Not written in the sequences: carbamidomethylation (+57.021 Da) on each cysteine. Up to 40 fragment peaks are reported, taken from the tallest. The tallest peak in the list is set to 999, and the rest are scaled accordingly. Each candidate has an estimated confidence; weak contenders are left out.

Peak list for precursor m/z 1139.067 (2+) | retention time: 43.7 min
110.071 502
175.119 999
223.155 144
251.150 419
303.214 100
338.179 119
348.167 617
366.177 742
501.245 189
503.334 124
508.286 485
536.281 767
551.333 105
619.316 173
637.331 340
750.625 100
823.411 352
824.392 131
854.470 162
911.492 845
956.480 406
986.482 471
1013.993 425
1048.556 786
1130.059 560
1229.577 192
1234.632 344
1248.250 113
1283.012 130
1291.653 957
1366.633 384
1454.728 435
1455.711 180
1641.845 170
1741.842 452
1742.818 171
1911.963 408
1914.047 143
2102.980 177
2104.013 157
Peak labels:
| m/z | ion |
|---|---|
| 175.119 | y1 +R |
| 303.214 | y2 +K |
| 503.334 | y4 +SL |
| 854.470 | y7 +STY |
| 911.492 | y8 +G |
| 1048.556 | y9 +H |
| 1234.632 | y10 +W |
| 1291.653 | y11 +G |
| 1454.728 | y12 +Y |
| 1741.842 | y14 +TW |
| 1911.963 | y16 +GI |
| 956.480 | y16++ |
| 1013.993 | y17++ +D |
| 251.150 | b2 +HL |
| 366.177 | b3 +D |
| 536.281 | b5 +GI |
| 637.331 | b6 +T |
| 823.411 | b7 +W |
| 986.482 | b8 +Y |
| 1229.577 | b10 +GW |
| 1366.633 | b11 +H |
| 348.167 | b3-H2O |
| 619.316 | b6-H2O |
| 223.155 | a2 |
| 338.179 | a3 |
| 508.286 | a5 |
| 1130.059 | parent-H2O++ |
| 110.071 | imm H |
Best hit: HLDGITWYGWHGSTYSLKR
How sure: 99%
Modified residues: none
Elemental formula: C106H149N29O28
Cleavages seen: 13 of 18
Protein: Angiopoietin-related protein 7 (ANGPTL7, O43827)
Position in protein: 316-334
Neutral mass: 2276.119 Da

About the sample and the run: The sample was obtained from Homo sapiens. Enzyme used for proteolysis: trypsin. Precursors were fragmented using HCD.